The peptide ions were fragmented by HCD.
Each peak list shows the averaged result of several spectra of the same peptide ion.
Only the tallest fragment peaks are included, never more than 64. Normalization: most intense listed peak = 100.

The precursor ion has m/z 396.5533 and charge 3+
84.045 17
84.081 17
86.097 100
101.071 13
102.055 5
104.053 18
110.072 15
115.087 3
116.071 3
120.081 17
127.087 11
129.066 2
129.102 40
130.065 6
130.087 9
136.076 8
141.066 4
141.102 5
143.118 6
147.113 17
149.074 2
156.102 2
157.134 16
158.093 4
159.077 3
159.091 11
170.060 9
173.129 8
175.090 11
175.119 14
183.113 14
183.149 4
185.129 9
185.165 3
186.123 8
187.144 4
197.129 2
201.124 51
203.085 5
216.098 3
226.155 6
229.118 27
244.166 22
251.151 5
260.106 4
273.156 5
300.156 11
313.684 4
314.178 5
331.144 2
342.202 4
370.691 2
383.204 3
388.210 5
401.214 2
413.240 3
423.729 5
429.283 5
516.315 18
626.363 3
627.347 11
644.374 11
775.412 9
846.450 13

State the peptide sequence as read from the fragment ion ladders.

The precursor has m/z 396.5533 and charge 3+, which gives a neutral mass of 1186.638 Da.

y ions read from the C-terminal end; the starting point is water plus a proton (19.018):
y1 147.113: +128.095 = K
y2 244.166: +97.053 = P
y4 429.283: +185.117 = a gap that fits G + K (order open)
y5 516.315: +87.032 = S
y6 644.374: +128.059 = Q
y7 775.412: +131.038 = M
y8 846.450: +71.038 = A
Between the last y ion and the whole peptide (MH+): 341.20 = a gap that this step does not resolve

The b-ion series, read from the N-terminus, with a start of 1.007 (one proton):
b2 229.118: +228.111 = a gap that fits D + L/I, or E + V, or M + P (order open)
b3 342.202: +113.084 = L/I
b4 413.240: +71.038 = A

That gives [gap 228.111]LAMQS[gap 185.117]PK; these steps do not settle the rest. L = Leu or Ile.

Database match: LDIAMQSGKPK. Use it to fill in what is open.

228.111 Da is LD, whose residues add up to 228.111.
185.117 Da is GK, whose residues add up to 185.116.
The whole peptide comes to 1186.638 Da, against 1186.638 measured.

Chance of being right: 0.99
Identified fragments: immonium Q-17 = 84.045, immonium K-17 = 84.081, immonium L/I = 86.097, immonium Q = 101.071, immonium M = 104.053, y1-18 = 129.102, y1-17 = 130.087, y1 = 147.113, int. IA-28 = 157.134, int. AM-28 = 175.090, int. IA = 185.129, int. GK = 186.123, a2 = 201.124, int. AM = 203.085, int. QS = 216.098, y2-18 = 226.155, b2 = 229.118, y2 = 244.166, int. MQ = 260.106, int. SGK = 273.156, int. DIA = 300.156, y6-18^2 = 313.684, y6-17^2 = 314.178, int. AMQ = 331.144, b3 = 342.202, y7^2 = 388.210, int. QSGK = 401.214, b4 = 413.240, y8^2 = 423.729, y4 = 429.283, y5 = 516.315, y6-18 = 626.363, y6-17 = 627.347, y6 = 644.374, y7 = 775.412, y8 = 846.450